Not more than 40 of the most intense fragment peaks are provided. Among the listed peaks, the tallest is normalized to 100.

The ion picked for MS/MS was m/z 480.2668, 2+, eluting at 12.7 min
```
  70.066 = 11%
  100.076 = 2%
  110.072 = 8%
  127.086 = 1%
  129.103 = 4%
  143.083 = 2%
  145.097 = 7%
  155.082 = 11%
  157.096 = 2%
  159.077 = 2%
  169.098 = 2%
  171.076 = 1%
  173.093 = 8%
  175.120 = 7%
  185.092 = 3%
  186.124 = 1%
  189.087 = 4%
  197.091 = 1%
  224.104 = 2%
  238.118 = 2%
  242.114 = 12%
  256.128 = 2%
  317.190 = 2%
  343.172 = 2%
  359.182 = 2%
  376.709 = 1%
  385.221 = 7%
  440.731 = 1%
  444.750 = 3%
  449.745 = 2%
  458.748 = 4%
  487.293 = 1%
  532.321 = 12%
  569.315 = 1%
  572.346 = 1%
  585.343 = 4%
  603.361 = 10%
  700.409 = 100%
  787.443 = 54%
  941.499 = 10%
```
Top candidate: ATSPASKAAR
Assignment confidence: 0.99
Also possible: -
Molecular formula: C39H70N14O14 | Calculated mass: 958.5196 Da | Explained intensity: 85% | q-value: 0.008 | Measured neutral mass: 958.519 Da | Residues the ladder does not order: S6-K7
Peak identities:
Imm-P 70.066
AA internal 143.083
a2+ 145.097
b2-H2O+ 155.082
SP-CO internal 157.096
AS internal 159.077
PA internal 169.098
TS-H2O internal 171.076
b2+ 173.093
y1+ 175.120
SP internal 185.092
TS internal 189.087
SPA-H2O internal 238.118
b3-H2O+ 242.114
SPA internal 256.128
y3+ 317.190
y8-H2O++ 385.221
y9++ 444.750
y5+ 532.321
y6-H2O+ 585.343
y6+ 603.361
y7+ 700.409
y8+ 787.443

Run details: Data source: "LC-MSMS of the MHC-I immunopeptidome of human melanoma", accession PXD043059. Derived from Homo sapiens. Experimental condition: extract: MHC class I immunoprecipitated peptides. No protease step here; the peptides were measured undigested. The peptides were measured on orbitrap.